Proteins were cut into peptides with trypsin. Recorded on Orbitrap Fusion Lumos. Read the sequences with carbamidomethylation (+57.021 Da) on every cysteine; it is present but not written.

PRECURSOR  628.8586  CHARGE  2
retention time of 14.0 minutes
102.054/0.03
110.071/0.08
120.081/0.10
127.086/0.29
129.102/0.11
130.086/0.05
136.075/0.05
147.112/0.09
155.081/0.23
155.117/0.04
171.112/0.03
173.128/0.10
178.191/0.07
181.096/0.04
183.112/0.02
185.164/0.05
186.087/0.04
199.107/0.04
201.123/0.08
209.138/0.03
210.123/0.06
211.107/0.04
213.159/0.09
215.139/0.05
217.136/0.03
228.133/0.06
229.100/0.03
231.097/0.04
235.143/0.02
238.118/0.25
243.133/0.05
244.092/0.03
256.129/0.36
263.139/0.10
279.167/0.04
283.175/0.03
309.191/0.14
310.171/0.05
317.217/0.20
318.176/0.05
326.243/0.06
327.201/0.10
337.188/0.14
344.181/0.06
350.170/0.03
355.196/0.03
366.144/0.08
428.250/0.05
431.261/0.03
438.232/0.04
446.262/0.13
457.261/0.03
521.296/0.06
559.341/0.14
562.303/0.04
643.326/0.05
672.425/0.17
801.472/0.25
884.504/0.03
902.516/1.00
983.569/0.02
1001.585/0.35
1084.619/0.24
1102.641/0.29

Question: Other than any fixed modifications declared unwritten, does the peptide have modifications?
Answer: No, there is none to report.

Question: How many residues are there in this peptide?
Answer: Residue count: 12.

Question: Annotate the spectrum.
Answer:
ion	m/z
y1	147.112
y3	317.217
y4	446.262
y5	559.341
y6	672.425
y7	801.472
y8	902.516
y9	1001.585
y10	1102.641
b2	155.081
b3	256.129
b4	355.196
y1-H2O	129.102
y1-NH3	130.086
y4-H2O	428.250
y8-H2O	884.504
y9-H2O	983.569
y10-H2O	1084.619
b3-H2O	238.118
b4-H2O	337.188
b5-H2O	438.232
a2	127.086
a3	228.133
a4	327.201
internal-GL	171.112
internal-TV-CO	173.128
internal-PT-H2O	181.096
internal-TV-H2O	183.112
internal-PT	199.107
internal-TV	201.123
internal-EI-CO	215.139
internal-TE	231.097
internal-EI	243.133
internal-TEI	344.181
internal-TEIL	457.261
Imm-E	102.054

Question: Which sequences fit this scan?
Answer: GPTVTEILEGLK (prob. 0.99)

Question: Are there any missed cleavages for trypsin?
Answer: No site was missed.

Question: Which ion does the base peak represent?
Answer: Identity of m/z 902.516: y8 - the last 8 residues (TEILEGLK), charge 1+.

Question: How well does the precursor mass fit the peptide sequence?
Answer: The error is +0.2 ppm relative to the theoretical m/z of 628.8585.

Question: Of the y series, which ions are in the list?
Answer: y1, y3, y4, y5, y6, y7, y8, y9 and y10.